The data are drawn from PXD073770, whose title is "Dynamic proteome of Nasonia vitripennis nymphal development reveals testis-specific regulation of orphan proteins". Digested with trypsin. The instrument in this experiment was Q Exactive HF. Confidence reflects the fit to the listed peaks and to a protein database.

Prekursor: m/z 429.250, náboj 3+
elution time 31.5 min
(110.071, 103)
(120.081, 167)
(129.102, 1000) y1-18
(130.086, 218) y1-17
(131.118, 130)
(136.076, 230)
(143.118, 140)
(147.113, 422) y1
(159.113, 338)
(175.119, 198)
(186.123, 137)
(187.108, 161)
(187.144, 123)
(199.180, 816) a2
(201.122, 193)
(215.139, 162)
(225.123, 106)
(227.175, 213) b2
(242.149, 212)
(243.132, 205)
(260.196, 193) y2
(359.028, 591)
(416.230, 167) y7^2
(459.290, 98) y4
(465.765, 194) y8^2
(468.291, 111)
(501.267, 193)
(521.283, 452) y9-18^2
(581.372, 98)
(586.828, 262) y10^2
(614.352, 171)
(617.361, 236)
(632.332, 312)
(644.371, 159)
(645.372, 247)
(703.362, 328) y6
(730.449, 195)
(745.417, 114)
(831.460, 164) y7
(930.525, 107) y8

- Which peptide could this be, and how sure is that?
  IIEVKDEAQIK
Certainty: 0.99